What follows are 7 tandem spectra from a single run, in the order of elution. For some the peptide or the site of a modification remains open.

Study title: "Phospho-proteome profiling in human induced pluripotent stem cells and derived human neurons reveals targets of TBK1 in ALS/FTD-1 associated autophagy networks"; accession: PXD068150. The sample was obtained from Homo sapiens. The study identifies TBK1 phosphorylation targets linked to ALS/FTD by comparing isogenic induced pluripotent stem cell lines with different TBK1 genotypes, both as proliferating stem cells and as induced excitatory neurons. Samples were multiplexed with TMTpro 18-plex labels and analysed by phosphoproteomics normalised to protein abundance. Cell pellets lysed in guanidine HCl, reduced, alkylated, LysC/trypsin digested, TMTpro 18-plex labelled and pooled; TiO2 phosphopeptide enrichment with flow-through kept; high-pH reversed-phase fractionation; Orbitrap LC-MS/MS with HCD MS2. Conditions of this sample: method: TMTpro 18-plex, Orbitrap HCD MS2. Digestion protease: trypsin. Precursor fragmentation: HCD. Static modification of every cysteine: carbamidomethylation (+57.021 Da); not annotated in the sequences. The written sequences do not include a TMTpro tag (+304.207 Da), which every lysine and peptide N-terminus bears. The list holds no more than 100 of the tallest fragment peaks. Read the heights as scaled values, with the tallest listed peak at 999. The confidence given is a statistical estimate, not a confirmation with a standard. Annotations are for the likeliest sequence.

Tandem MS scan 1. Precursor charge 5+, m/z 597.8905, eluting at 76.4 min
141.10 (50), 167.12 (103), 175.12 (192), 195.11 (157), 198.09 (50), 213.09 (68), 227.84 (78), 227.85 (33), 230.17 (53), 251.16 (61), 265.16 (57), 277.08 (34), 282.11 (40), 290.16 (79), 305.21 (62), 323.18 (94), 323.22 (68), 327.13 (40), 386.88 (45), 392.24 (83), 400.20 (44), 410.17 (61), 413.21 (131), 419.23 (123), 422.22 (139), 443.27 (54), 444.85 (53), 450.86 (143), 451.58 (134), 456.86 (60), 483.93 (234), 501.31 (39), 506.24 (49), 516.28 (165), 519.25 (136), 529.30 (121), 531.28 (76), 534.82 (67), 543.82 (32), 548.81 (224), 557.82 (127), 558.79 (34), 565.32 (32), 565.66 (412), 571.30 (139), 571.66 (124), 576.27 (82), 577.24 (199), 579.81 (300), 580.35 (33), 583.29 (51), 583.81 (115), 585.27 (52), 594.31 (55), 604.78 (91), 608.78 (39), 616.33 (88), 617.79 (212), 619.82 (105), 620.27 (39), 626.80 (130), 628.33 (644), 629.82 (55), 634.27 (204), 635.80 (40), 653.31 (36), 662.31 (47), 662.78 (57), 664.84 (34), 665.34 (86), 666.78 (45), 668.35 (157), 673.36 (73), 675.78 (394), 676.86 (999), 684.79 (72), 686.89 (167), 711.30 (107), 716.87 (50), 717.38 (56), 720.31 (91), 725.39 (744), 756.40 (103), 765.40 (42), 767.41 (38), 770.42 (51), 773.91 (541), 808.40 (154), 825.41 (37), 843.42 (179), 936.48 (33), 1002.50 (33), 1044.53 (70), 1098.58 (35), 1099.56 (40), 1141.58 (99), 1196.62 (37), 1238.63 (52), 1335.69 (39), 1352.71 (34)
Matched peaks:
- 175.12: y1
- 583.29: y5
- 808.40: y7
- 531.28: y9 2+
- 579.81: y10 2+
- 386.88: y10 3+
- 628.33: y11 2+
- 419.23: y11 3+
- 1352.71: y12
- 676.86: y12 2+
- 451.58: y12 3+
- 725.39: y13 2+
- 483.93: y13 3+
- 773.91: y14 2+
- 516.28: y14 3+
- 392.24: b1
- 529.30: b2
- 265.16: b2 2+
- 616.33: b3
- 673.36: b4
- 577.24: b8 2+
- 634.27: b9 2+
- 684.79: b10 2+
- 720.31: b11 2+
- 1044.53: y9-NH3
- 1141.58: y10-NH3
- 571.30: y10-NH3 2+
- 1238.63: y11-NH3
- 619.82: y11-NH3 2+
- 1335.69: y12-NH3
- 668.35: y12-NH3 2+
- 716.87: y13-NH3 2+
- 765.40: y14-NH3 2+
- 756.40: b5-H2O
- 843.42: b6-H3PO4
- 422.22: b6-H3PO4 2+
- 585.27: b9-H3PO4 2+
- 635.80: b10-H3PO4 2+
- 675.78: b10-H2O 2+
- 711.30: b11-H2O 2+
- 501.31: a2
- 167.12: internal-PP-CO
- 195.11: internal-PP
- 213.09: internal-PD
- 327.13: internal-PDN
- 305.21: tag ion
- 717.38: y13-NH3 2+ isotope
Best candidate: SHSGTS(+79.97)PDNTAPPPPPPRPQPSHSR
Est. probability: 0.70
Next best: SHSGT(+79.97)SPDNTAPPPPPPRPQPSHSR (prob. 0.25)
Positional isomers that this scan does not fully resolve.

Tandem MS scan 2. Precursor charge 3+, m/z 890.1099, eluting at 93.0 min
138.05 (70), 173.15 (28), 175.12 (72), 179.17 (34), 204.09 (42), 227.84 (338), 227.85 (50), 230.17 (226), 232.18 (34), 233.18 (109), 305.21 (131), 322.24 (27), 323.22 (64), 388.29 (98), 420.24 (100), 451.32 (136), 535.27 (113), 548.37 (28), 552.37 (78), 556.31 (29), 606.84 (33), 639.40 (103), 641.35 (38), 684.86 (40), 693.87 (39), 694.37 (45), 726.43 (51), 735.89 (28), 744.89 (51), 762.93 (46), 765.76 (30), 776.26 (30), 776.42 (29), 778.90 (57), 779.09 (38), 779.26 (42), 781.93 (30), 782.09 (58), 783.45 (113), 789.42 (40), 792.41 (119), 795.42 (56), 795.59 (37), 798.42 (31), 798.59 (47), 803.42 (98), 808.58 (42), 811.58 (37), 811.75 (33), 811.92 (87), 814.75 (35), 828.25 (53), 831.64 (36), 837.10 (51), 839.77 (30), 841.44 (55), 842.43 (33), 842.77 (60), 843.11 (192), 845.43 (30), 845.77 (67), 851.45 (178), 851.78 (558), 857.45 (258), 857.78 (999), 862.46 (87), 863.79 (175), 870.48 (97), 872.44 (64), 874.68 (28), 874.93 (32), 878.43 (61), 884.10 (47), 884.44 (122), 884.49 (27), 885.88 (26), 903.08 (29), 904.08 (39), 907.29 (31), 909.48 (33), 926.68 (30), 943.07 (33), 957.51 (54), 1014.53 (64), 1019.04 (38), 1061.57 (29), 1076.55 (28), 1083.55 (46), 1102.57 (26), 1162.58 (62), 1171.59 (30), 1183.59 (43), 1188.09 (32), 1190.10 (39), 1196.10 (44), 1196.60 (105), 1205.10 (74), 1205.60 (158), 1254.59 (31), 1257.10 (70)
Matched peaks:
- 451.32: y1
- 552.37: y2
- 639.40: y3
- 726.43: y4
- 783.45: y5
- 870.48: y6
- 957.51: y7
- 1014.53: y8
- 420.24: b1
- 535.27: b2
- 556.31: b5 2+
- 606.84: b6 2+
- 1083.55: y9-H2O
- 641.35: b7-H3PO4 2+
- 684.86: b8-H3PO4 2+
- 778.90: b10-H3PO4 2+
- 857.45: precursor-H3PO4 3+
- 884.10: precursor-H2O 3+
- 884.44: precursor-NH3 3+
- 305.21: tag ion
Best candidate: DDKGSTS(+79.97)STSGSSGSSTK
Est. probability: 0.45
Next best: DDKGSTSSTS(+79.97)GSSGSSTK (prob. 0.30); DDKGSTSS(+79.97)TSGSSGSSTK (prob. 0.10)
Positional isomers that this scan does not fully resolve.

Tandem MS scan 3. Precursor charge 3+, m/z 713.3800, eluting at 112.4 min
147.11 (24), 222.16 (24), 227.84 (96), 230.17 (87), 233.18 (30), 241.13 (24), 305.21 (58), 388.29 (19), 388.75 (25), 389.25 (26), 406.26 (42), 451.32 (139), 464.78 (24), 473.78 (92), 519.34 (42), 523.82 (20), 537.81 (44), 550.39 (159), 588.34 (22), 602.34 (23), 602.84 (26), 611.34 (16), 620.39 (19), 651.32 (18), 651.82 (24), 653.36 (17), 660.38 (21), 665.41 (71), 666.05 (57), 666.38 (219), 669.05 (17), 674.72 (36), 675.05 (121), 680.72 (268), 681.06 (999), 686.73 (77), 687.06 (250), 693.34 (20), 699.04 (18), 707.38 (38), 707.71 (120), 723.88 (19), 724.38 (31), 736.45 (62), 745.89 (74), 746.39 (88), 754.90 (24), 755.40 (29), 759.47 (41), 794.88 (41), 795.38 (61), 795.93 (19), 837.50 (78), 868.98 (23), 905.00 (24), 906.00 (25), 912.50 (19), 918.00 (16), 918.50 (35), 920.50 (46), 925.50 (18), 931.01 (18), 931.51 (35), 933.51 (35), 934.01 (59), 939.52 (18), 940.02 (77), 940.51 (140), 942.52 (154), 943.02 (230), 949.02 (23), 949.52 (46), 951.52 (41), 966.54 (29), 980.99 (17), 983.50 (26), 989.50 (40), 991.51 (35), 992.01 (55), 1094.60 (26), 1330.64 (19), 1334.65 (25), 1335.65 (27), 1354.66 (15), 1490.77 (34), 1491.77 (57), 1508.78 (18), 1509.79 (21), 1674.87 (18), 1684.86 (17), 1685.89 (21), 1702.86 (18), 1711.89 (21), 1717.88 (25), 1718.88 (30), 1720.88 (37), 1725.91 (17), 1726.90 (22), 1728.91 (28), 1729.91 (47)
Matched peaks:
- 451.32: y1
- 550.39: y2
- 665.41: y3
- 736.45: y4
- 837.50: y5
- 966.54: y6
- 1094.60: y7
- 406.26: b1
- 519.34: b2
- 620.39: b3
- 388.75: b4 2+
- 651.32: b8 2+
- 794.88: b11 2+
- 949.52: y6-NH3
- 759.47: b4-NH3
- 473.78: b6-H3PO4 2+
- 537.81: b7-H3PO4 2+
- 602.34: b8-H3PO4 2+
- 1490.77: b11-H3PO4
- 745.89: b11-H3PO4 2+
- 680.72: precursor-H3PO4 3+
- 707.38: precursor-H2O 3+
- 707.71: precursor-NH3 3+
- 305.21: tag ion
- 602.84: b8-H3PO4 2+ isotope
- 651.82: b8 2+ isotope
- 746.39: b11-H3PO4 2+ isotope
- 795.38: b11 2+ isotope
- 1491.77: b11-H3PO4 isotope
Best candidate: TLTRTS(+79.97)QETADVK
Est. probability: 0.75
Next best: TLTRT(+79.97)SQETADVK (prob. 0.25)
Positional isomers that this scan does not fully resolve.

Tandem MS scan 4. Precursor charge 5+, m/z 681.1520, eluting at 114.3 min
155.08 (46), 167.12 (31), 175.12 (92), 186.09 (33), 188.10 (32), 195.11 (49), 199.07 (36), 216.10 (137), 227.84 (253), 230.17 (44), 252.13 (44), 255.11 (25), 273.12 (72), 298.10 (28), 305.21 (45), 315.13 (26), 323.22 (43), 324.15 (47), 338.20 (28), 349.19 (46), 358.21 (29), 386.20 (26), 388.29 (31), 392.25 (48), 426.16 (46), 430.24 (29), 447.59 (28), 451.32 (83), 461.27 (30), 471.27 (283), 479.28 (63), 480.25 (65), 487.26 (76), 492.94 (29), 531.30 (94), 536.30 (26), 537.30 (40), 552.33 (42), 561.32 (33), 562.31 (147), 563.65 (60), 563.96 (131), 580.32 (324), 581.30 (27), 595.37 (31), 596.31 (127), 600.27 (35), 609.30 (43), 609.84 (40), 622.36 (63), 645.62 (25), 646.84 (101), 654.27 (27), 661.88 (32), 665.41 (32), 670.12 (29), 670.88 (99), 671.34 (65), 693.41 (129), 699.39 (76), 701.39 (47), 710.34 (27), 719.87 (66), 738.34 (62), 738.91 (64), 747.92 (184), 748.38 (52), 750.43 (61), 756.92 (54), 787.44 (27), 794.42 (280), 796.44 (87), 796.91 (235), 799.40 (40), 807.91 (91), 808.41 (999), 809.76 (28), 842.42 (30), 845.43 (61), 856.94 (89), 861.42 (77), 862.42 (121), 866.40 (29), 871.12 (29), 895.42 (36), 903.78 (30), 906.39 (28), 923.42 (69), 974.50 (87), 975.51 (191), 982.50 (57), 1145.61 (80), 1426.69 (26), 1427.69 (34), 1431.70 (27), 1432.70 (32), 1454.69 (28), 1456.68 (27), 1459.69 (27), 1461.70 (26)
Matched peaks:
- 175.12: y1
- 471.27: y4
- 671.34: y9 2+
- 719.87: y10 2+
- 480.25: y10 3+
- 748.38: y11 2+
- 796.91: y12 2+
- 845.43: y13 2+
- 563.96: y13 3+
- 596.31: y14 3+
- 903.78: y22 3+
- 392.25: b1
- 479.28: b2
- 580.32: b3
- 693.41: b4
- 750.43: b5
- 646.84: b9 2+
- 808.41: b12 2+
- 856.94: b13 2+
- 982.50: b16 2+
- 622.36: y9-H3PO4 2+
- 670.88: y10-H3PO4 2+
- 699.39: y11-H3PO4 2+
- 747.92: y12-H3PO4 2+
- 796.44: y13-H3PO4 2+
- 461.27: b2-H2O
- 562.31: b3-H2O
- 799.40: b12-H2O 2+
- 552.33: a3
- 665.41: a4
- 155.08: internal-PG
- 167.12: internal-PP-CO
- 186.09: internal-GQ
- 195.11: internal-PP
- 252.13: internal-PPG
- 315.13: internal-GQE
- 324.15: internal-PPE
- 349.19: internal-PPPG
- 305.21: tag ion
Best candidate: SSTLGQEERPPEPPPGPPSKSS(+79.97)PQAR
Est. probability: 0.70
Next best: SSTLGQEERPPEPPPGPPS(+79.97)KSSPQAR (prob. 0.15); SSTLGQEERPPEPPPGPPSKS(+79.97)SPQAR (prob. 0.10)
Positional isomers that this scan does not fully resolve.

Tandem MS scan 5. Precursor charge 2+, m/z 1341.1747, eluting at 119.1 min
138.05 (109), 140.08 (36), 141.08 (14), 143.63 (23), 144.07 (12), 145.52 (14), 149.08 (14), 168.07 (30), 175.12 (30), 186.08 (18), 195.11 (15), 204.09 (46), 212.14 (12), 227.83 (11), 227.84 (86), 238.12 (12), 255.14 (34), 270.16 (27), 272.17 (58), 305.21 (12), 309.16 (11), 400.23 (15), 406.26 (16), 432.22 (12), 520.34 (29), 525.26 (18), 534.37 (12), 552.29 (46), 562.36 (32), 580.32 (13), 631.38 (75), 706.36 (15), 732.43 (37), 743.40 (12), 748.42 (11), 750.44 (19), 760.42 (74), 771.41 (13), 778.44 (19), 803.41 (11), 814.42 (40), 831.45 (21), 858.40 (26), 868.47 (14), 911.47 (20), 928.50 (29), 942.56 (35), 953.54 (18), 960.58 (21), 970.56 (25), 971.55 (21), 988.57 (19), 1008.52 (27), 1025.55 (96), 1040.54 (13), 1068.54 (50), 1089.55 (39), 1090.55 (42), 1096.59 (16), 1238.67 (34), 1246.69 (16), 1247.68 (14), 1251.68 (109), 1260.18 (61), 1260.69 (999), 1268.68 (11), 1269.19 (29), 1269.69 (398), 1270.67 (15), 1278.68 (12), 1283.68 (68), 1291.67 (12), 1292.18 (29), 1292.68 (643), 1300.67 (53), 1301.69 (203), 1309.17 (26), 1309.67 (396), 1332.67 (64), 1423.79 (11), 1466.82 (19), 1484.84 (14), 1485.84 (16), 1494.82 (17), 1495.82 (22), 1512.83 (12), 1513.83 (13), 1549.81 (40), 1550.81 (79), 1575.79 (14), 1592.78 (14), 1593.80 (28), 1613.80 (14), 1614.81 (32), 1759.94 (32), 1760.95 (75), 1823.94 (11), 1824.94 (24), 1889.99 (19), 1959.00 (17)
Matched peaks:
- 175.12: y1
- 272.17: y2
- 400.23: y3
- 1089.55: y10
- 1332.67: y13
- 1613.80: y16
- 1823.94: y18
- 406.26: b1
- 562.36: b2
- 858.40: b4
- 1068.54: b6
- 255.14: y2-NH3
- 580.32: y5-CH4SO
- 831.45: y8-CH4SO
- 928.50: y9-CH4SO
- 1025.55: y10-CH4SO
- 1096.59: y11-CH4SO
- 1268.68: y13-CH4SO
- 1549.81: y16-CH4SO
- 1759.94: y18-CH4SO
- 631.38: b3-H3PO4
- 760.42: b4-H3PO4
- 970.56: b6-H3PO4
- 1423.79: b11-H3PO4
- 1494.82: b12-H3PO4
- 534.37: a2
- 1040.54: a6
- 1292.18: precursor-H3PO4 2+
- 1309.17: precursor-CH4SO 2+
- 305.21: tag ion
- 1090.55: y10 isotope
- 1495.82: b12-H3PO4 isotope
Best candidate: TRS(+79.97)EPLPPSATAPPPPGPM(+15.99)QPR
Est. probability: 0.90
Error: -0.8 ppm
Bonds covered: 9 of 21
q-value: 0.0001

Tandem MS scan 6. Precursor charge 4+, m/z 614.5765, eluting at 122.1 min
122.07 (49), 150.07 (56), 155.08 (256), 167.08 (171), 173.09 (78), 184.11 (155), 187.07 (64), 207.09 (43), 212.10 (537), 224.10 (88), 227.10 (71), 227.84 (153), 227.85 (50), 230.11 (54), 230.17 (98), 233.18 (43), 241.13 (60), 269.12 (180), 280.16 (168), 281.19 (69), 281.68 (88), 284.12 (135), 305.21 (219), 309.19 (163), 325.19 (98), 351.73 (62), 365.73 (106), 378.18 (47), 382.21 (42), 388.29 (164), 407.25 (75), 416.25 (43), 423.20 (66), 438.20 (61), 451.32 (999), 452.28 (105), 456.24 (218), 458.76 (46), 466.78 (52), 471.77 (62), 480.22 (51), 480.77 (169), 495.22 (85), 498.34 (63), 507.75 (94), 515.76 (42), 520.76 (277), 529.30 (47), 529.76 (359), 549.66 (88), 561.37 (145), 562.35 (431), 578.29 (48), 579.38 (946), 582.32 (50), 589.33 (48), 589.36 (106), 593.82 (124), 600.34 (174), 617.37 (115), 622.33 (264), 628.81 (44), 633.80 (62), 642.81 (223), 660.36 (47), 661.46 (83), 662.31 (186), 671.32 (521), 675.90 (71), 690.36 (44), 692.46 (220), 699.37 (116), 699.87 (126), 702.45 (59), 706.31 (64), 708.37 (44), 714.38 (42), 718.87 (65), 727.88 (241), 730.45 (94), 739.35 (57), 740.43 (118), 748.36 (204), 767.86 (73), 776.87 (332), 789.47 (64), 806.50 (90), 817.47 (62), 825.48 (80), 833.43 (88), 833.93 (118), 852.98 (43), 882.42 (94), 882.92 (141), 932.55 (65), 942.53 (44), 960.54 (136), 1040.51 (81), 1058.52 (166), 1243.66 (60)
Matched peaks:
- 451.32: y1
- 579.38: y2
- 692.46: y3
- 806.50: y4
- 452.28: y5 2+
- 1058.52: b6
- 529.76: b6 2+
- 578.29: b7 2+
- 642.81: b8 2+
- 671.32: b9 2+
- 748.36: b11 2+
- 776.87: b12 2+
- 882.42: b14 2+
- 561.37: y2-H2O
- 562.35: y2-NH3
- 281.68: y2-NH3 2+
- 789.47: y4-NH3
- 617.37: b3-H3PO4
- 309.19: b3-H3PO4 2+
- 730.45: b4-H3PO4
- 365.73: b4-H3PO4 2+
- 416.25: b5-H3PO4 2+
- 456.24: b5-H2O 2+
- 960.54: b6-H3PO4
- 1040.51: b6-H2O
- 480.77: b6-H3PO4 2+
- 520.76: b6-H2O 2+
- 529.30: b7-H3PO4 2+
- 593.82: b8-H3PO4 2+
- 633.80: b8-H2O 2+
- 1243.66: b9-H3PO4
- 622.33: b9-H3PO4 2+
- 662.31: b9-H2O 2+
- 699.37: b11-H3PO4 2+
- 739.35: b11-H2O 2+
- 727.88: b12-H3PO4 2+
- 767.86: b12-H2O 2+
- 833.43: b14-H3PO4 2+
- 155.08: internal-GP
- 184.11: internal-PN-CO
- 187.07: internal-EG
- 212.10: internal-PN
- 227.10: internal-EP
- 269.12: internal-GPN
- 284.12: internal-PEG
- 325.19: internal-PNI
- 382.21: internal-GPNI
- 423.20: internal-PGGPN
- 438.20: internal-PEGPG
- 495.22: internal-PEGPGG
- 305.21: tag ion
- 699.87: b11-H3PO4 2+ isotope
- 833.93: b14-H3PO4 2+ isotope
- 882.92: b14 2+ isotope
Best candidate: RSS(+79.97)ITEPEGPGGPNIQK
Est. probability: 0.65
Next best: RS(+79.97)SITEPEGPGGPNIQK (prob. 0.35)
Positional isomers that this scan does not fully resolve.

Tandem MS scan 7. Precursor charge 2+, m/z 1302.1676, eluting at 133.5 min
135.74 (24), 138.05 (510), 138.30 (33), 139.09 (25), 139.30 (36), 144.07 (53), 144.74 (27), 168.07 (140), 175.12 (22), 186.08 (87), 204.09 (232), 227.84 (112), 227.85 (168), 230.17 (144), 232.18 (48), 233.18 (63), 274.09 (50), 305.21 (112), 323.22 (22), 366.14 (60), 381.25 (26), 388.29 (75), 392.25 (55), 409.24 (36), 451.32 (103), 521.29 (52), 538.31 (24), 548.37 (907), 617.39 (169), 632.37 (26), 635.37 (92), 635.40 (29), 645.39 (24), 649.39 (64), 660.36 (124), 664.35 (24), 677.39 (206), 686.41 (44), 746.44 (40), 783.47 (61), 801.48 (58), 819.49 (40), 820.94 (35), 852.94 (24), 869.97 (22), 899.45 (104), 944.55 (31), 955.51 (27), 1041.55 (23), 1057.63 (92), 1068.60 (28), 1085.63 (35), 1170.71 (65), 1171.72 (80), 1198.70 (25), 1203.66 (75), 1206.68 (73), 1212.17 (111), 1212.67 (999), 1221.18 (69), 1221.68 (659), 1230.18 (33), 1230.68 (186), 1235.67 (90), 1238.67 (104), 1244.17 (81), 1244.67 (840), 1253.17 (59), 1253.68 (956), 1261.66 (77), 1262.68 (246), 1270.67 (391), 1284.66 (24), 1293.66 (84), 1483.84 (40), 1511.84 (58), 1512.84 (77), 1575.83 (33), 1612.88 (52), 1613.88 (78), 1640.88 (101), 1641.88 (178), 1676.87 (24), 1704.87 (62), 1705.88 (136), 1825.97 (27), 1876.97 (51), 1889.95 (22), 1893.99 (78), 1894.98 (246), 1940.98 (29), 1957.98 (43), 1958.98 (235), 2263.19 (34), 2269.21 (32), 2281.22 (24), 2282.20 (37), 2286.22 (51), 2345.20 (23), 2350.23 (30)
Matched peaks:
- 451.32: y1
- 548.37: y2
- 899.45: y5
- 392.25: b1
- 521.29: b2
- 677.39: b3
- 1085.63: b7
- 1198.70: b8
- 1575.83: b11
- 1704.87: b12
- 852.94: b12 2+
- 617.39: y3-H3PO4
- 801.48: y5-H3PO4
- 660.36: b3-NH3
- 955.51: b6-NH3
- 1068.60: b7-NH3
- 1511.84: b11-CH4SO
- 1640.88: b12-CH4SO
- 1957.98: b15-H3PO4
- 649.39: a3
- 1057.63: a7
- 1170.71: a8
- 1676.87: a12
- 1253.17: precursor-H3PO4 2+
- 1293.66: precursor-NH3 2+
- 305.21: tag ion
- 1171.72: a8 isotope
- 1512.84: b11-CH4SO isotope
- 1641.88: b12-CH4SO isotope
Best candidate: SERPPTILM(+15.99)TEEPSS(+79.97)PK
Est. probability: 0.65
Next best: SERPPTILM(+15.99)TEEPS(+79.97)SPK (prob. 0.30)
Positional isomers that this scan does not fully resolve.